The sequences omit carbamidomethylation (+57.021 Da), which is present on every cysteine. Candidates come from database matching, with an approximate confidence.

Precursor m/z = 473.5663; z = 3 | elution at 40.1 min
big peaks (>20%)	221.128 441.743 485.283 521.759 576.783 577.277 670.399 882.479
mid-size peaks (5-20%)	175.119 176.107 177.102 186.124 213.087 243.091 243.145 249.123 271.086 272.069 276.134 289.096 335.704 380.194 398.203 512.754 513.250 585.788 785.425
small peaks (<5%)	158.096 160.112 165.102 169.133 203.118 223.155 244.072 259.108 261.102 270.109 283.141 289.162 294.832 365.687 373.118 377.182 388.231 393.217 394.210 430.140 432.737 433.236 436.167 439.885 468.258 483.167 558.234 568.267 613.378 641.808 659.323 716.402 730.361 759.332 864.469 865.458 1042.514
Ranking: {"TFQCPDGKPVNR": "confident, 99%"}
Calculated monoisotopic mass: 1417.6772 Da | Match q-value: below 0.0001 | Organism: Aquifex aeolicus
Peaks accounted for: {"y1": 175.119, "y2": 289.162, "y3": 388.231, "y4": 485.283, "y4(2+)": 243.145, "y5": 613.378, "y6": 670.399, "y6(2+)": 335.704, "y7": 785.425, "y7(2+)": 393.217, "y8": 882.479, "y8(2+)": 441.743, "y9": 1042.514, "y9(2+)": 521.759, "y10(2+)": 585.788, "y11(2+)": 659.323, "y11(3+)": 439.885, "b2": 249.123, "b3": 377.182, "y4-NH3": 468.258, "y8-H2O": 864.469, "y8-NH3": 865.458, "y8-H2O(2+)": 432.737, "y9-H2O(2+)": 512.754, "y9-NH3(2+)": 513.250, "y10-H2O(2+)": 576.783, "y10-NH3(2+)": 577.277, "a2": 221.128, "int(GK)": 186.124, "int(PD)": 213.087, "int(QC-CO)": 261.102, "int(PDG)": 270.109, "int(FQ)": 276.134, "int(QC)": 289.096, "int(CPD)": 373.118, "int(PDGK)": 398.203, "int(CPDG)": 430.140, "int(FQC)": 436.167, "y8-H2O(2+) iso1": 433.236}

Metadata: The origin of the sample is Aquifex aeolicus. Conditions of this sample: strain: VF5; material: cells; medium: SME mineral medium with thiosulfate under H2/CO2; time: late exponential phase; extract: total protein extract (5% SDS), S-Trap digestion. Proteins were cut into peptides with trypsin. Note that the data were acquired on Q Exactive with HCD fragmentation.